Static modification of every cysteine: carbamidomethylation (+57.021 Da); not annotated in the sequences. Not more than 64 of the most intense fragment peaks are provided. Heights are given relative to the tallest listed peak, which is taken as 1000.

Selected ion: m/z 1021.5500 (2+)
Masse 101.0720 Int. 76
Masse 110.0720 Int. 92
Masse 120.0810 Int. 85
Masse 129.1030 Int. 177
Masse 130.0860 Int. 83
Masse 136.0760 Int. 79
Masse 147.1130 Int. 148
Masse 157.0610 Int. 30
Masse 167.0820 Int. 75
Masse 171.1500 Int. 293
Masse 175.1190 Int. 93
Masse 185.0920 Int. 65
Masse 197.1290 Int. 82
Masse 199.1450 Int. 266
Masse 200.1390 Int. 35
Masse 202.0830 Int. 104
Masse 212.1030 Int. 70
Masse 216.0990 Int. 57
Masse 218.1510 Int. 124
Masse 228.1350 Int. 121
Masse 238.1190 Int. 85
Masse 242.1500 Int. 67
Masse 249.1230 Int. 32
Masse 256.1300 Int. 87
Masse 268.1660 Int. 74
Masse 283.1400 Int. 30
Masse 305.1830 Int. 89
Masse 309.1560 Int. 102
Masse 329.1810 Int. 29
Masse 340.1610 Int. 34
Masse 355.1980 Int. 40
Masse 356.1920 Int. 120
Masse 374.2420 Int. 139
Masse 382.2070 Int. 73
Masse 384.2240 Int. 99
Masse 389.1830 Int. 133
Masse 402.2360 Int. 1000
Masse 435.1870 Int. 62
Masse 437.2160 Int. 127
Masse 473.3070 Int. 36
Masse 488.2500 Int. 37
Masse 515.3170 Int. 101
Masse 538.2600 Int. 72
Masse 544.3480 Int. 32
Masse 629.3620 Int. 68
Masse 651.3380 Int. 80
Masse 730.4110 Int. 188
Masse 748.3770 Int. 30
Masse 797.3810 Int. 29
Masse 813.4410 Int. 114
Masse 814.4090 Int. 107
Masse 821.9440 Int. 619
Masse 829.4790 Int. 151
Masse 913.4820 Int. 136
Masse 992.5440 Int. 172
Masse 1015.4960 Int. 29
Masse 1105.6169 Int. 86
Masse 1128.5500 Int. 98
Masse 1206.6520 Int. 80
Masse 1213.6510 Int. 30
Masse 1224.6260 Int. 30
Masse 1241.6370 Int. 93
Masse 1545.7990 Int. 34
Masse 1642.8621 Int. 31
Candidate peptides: {"VVSNPPNQTLYVTNLPSAK": "99%"}
Modifications: none
Molecular formula: C91H148N24O29
Calculated monoisotopic mass: 2041.0844 Da
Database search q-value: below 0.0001
Protein's organism: Neurospora crassa
Observed mass: 2041.085 Da
Stretches of unproven order: S3-N4, P5-T9
Fragment matches:
402.2360  y4
821.9440  y15++
171.1500  a2
199.1450  b2
730.4110  y7
129.1030  y1-H2O
992.5440  y9
829.4790  y8
147.1130  y1
913.4820  y17-H2O++
437.2160  int PPNQ
218.1510  y2
228.1350  int NL
813.4410  y15-NH3++
202.0830  int SN
309.1560  int NPP
515.3170  y5
384.2240  y4-H2O
305.1830  y3
256.1300  int PSA
1105.6169  y10
238.1190  int PSA-H2O
130.0860  y1-NH3
136.0760  immonium Y
101.0720  immonium Q
167.0820  int PS-H2O
268.1660  b3-H2O
382.2070  b4-H2O
538.2600  int PPNQT
212.1030  int NP
629.3620  y6
185.0920  int PS
216.0990  int TN
200.1390  y2-H2O
340.1610  int PNQ
1642.8621  y15
329.1810  int TNL

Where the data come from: Derived from Neurospora crassa. The sample: strain: FGSC 2489; genotype: wild type; medium: Vogel's salts, pre-grown on 2% sucrose; treatment: D-galacturonic acid + L-rhamnose; dose: 1 mM each; time: 2 minute. The protein sample was treated with trypsin for digestion. The instrument was Q Exactive.